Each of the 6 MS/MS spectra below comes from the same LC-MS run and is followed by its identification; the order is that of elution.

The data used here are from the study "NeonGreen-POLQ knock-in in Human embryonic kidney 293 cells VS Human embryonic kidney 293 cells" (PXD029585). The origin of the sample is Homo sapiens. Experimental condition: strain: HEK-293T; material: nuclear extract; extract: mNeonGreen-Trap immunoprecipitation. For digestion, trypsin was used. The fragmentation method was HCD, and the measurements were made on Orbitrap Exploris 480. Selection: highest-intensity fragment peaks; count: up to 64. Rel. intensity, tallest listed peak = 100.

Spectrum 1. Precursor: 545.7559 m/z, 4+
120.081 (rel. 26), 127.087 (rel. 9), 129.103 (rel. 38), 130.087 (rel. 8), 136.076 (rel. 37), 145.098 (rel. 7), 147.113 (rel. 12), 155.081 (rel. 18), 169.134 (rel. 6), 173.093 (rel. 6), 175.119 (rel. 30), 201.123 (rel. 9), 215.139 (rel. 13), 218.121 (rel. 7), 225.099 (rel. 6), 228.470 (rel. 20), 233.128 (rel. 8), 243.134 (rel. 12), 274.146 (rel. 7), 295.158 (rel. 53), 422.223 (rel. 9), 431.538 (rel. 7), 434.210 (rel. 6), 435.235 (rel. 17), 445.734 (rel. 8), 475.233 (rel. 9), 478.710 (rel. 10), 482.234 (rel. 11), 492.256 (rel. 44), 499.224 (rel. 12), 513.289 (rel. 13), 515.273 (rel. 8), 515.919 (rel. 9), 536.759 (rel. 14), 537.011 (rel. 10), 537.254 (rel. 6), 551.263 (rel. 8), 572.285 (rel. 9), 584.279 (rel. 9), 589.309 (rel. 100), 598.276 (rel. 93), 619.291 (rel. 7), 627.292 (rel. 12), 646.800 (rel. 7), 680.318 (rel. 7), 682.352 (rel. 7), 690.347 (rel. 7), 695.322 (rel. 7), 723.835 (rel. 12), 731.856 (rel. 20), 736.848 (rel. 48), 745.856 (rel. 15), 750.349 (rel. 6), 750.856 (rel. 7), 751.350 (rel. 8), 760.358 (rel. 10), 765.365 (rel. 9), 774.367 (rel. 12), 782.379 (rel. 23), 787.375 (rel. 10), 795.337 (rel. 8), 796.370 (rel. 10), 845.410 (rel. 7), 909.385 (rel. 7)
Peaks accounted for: 147.11 (y(1)), 422.22 (y(4)), 551.26 (y(5)), 680.32 (y(6)), 795.34 (y(7)), 909.39 (y(8)), 750.35 (y(14)(2+)), 243.13 (b(2)), 750.86 (b(14)(2+)), 129.10 (y(1)-18), 130.09 (y(1)-17), 215.14 (a(2))
Shortlist:
1. LEVDSHSLHGPVNDEESSTK	0.90

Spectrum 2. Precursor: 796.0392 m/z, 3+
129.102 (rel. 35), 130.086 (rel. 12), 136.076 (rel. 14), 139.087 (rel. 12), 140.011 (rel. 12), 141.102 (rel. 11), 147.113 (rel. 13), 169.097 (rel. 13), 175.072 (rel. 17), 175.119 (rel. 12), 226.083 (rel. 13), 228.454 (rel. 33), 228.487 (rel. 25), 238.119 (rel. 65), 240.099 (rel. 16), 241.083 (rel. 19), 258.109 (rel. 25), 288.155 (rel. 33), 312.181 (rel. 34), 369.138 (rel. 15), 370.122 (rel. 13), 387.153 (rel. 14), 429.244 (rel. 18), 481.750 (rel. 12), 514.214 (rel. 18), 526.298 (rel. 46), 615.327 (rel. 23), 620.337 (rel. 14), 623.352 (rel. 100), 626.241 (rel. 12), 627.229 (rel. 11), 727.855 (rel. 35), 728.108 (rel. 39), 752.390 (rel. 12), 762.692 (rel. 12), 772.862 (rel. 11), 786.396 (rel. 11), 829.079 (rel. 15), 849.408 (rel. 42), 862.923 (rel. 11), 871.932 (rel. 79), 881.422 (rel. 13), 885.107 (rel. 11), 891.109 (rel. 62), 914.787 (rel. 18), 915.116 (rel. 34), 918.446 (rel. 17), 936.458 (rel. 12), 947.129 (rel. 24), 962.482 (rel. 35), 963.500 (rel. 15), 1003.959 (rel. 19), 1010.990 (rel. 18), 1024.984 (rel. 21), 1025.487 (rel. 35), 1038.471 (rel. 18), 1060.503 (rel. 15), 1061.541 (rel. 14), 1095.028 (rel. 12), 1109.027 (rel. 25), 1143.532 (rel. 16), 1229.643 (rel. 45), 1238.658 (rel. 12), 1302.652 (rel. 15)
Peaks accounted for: 175.12 (y(1)), 620.34 (y(5)), 849.41 (y(8)), 962.48 (y(9)), 481.75 (y(9)(2+)), 1229.64 (y(12)), 615.33 (y(12)(2+)), 871.93 (y(17)(2+)), 936.46 (y(18)(2+)), 258.11 (b(2)), 387.15 (b(3)), 862.92 (y(17)-18(2+)), 240.10 (b(2)-18), 241.08 (b(2)-17), 369.14 (b(3)-18), 370.12 (b(3)-17), 626.24 (b(5)-18), 627.23 (b(5)-17), 1003.96 (b(19)-17(2+)), 514.21 (PTGEE internal)
Shortlist:
1. QEEQEPTGEEPAVLGGDKESTR	0.90

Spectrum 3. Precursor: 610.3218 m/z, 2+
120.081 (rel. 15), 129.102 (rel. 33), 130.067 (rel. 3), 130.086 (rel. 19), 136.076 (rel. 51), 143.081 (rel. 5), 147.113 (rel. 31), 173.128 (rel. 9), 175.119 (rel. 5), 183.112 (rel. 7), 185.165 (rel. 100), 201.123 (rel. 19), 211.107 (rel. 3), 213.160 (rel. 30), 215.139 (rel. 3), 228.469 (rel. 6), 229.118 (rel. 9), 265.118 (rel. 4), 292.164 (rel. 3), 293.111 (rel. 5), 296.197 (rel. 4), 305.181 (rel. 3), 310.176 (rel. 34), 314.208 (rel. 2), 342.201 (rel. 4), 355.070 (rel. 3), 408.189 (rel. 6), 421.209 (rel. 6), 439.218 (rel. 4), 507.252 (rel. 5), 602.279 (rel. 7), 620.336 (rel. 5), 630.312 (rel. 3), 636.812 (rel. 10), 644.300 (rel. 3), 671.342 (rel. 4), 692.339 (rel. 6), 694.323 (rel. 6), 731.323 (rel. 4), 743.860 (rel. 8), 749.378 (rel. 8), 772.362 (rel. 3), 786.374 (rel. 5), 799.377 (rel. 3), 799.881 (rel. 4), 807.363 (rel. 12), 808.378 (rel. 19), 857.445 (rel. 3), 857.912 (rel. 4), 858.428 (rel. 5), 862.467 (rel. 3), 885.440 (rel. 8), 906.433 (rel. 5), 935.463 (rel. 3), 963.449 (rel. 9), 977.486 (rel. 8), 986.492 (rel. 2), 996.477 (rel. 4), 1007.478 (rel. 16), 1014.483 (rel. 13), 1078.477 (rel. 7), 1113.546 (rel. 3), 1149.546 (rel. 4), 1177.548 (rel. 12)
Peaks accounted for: 147.11 (y(1)), 305.18 (y(3)), 408.19 (y(4)), 692.34 (y(7)), 807.36 (y(8)), 906.43 (y(9)), 1007.48 (y(10)), 213.16 (b(2)), 314.21 (b(3)), 129.10 (y(1)-18), 130.09 (y(1)-17), 296.20 (b(3)-18), 185.17 (a(2))
Shortlist:
1. VITVDGNICTGK	0.99
Probably co-isolated: LVEVDSGRQIEYEYK, 3+, precursor 609.98. Ions: 310.18 (y(2)), 342.20 (b(3)), 439.22 (y(3)), 602.28 (y(4)), 731.32 (y(5))

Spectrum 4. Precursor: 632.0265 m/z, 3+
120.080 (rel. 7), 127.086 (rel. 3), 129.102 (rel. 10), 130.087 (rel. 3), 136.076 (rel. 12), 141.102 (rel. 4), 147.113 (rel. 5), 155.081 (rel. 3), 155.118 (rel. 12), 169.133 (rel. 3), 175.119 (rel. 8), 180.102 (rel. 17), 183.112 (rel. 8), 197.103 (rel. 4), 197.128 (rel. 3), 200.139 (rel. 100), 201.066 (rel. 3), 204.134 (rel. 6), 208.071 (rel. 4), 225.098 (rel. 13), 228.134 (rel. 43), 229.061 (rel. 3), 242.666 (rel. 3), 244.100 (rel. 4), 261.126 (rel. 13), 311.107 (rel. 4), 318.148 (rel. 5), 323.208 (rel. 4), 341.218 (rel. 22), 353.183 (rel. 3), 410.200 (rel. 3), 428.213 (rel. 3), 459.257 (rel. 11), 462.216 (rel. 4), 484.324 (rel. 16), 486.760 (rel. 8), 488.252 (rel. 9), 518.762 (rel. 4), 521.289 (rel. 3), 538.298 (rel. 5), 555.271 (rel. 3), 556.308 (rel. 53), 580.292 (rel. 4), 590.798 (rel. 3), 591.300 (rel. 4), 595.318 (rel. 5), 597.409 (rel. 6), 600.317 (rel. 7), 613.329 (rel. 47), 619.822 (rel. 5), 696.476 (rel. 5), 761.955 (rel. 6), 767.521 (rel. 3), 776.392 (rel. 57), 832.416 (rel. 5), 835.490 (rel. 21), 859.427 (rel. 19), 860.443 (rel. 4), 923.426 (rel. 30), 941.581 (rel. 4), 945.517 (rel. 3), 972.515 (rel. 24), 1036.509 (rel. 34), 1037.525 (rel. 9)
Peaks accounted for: 175.12 (y(1)), 484.32 (y(4)), 242.67 (y(4)(2+)), 597.41 (y(5)), 696.48 (y(6)), 767.52 (y(7)), 941.58 (y(9)), 761.96 (y(15)(2+)), 835.49 (y(16)(2+)), 225.10 (b(2)), 590.80 (b(12)-18(2+)), 197.10 (a(2)), 120.08 (Imm-F), 591.30 (b(12)-18(2+) 13C)
Shortlist:
1. SHFTRPAGVSSAVIPVLR	0.90
Probably co-isolated: NILM[Oxidation]YGPPGTGK, 2+, precursor 632.32. Ions: 147.11 (y(1)), 204.13 (y(2)), 228.13 (b(2)), 341.22 (b(3)), 459.26 (y(5)), 488.25 (b(4)), 556.31 (y(6)), 613.33 (y(7)), 776.39 (y(8)), 923.43 (y(9)), 1036.51 (y(10))

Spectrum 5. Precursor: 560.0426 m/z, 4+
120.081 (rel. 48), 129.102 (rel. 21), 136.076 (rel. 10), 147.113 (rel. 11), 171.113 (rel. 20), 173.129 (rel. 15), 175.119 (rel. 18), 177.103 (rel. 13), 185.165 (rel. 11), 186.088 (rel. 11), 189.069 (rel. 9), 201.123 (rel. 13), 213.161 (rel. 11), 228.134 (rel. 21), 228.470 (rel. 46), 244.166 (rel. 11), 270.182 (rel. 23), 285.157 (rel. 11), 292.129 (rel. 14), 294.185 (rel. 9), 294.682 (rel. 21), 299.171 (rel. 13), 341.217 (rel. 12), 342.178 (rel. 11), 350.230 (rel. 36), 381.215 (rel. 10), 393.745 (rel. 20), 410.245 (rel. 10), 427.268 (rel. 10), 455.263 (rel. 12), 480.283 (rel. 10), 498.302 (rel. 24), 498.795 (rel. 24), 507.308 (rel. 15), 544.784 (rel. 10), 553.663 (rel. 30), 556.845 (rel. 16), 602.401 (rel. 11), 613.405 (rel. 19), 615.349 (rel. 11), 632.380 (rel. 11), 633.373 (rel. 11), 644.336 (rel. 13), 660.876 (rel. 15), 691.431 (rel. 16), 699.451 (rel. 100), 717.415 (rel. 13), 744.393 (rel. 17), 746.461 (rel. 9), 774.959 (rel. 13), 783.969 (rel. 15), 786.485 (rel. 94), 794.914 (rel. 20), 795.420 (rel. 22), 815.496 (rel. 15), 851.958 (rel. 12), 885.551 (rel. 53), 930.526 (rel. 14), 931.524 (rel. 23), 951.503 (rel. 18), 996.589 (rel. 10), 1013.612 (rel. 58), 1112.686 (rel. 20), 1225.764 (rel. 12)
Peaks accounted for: 147.11 (y(1)), 951.50 (y(9)), 544.78 (y(10)(2+)), 644.34 (y(12)(2+)), 744.39 (y(14)(2+)), 794.91 (y(15)(2+)), 189.07 (b(2)), 129.10 (y(1)-18), 120.08 (Imm-F), 795.42 (y(15)(2+) 13C)
Shortlist:
1. MGFSLLTSLAQHHSSHSGLVK	0.90
Probably co-isolated: LGQGVLVQVSPSLVKR, 3+, precursor 560.68. Ions: 171.11 (b(2)), 175.12 (y(1)), 299.17 (b(3)), 455.26 (b(5)), 602.40 (y(5)), 699.45 (y(6)), 786.49 (y(7)), 885.55 (y(8)), 1013.61 (y(9)), 1112.69 (y(10)), 1225.76 (y(11))

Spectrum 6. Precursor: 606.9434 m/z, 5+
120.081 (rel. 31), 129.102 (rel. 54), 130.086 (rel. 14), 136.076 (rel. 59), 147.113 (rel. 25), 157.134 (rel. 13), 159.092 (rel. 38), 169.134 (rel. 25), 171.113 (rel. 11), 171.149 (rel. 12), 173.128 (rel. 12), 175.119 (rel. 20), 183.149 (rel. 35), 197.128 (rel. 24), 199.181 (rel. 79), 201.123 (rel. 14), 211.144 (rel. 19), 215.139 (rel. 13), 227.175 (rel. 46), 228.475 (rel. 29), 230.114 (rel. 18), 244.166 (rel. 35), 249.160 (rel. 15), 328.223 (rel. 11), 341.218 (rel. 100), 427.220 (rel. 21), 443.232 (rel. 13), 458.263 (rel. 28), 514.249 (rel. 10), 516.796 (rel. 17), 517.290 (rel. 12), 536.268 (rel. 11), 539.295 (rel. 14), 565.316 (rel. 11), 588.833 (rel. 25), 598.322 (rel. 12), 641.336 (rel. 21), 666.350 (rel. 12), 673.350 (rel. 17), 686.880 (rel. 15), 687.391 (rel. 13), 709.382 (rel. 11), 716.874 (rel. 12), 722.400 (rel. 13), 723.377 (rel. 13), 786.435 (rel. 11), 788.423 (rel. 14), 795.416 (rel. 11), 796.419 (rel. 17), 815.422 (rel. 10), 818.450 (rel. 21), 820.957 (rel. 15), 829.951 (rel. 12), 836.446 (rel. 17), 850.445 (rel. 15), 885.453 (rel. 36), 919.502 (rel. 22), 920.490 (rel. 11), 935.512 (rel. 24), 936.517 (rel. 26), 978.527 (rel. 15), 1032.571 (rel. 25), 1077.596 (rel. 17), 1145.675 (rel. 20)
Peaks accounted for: 147.11 (y(1)), 244.17 (y(2)), 341.22 (y(3)), 171.11 (y(3)(2+)), 722.40 (y(6)), 850.45 (y(7)), 978.53 (y(8)), 1077.60 (y(9)), 539.30 (y(9)(2+)), 588.83 (y(10)(2+)), 686.88 (y(12)(2+)), 458.26 (y(12)(3+)), 935.51 (y(25)(3+)), 227.18 (b(2)), 328.22 (b(3)), 1032.57 (b(9)), 516.80 (b(9)(2+)), 1145.68 (b(10)), 786.44 (b(14)(2+)), 829.95 (b(15)(2+)), 129.10 (y(1)-18), 130.09 (y(1)-17), 820.96 (b(15)-18(2+)), 919.50 (b(17)-17(2+)), 199.18 (a(2)), 169.13 (PV-28 internal), 183.15 (PL-28 internal), 197.13 (PV internal), 211.14 (PL internal), 215.14 (IT internal), 427.22 (PITD internal), 514.25 (PITDS internal)
Shortlist:
1. IITPLNKDHIPITDSPVVVQQHMLPPK	0.99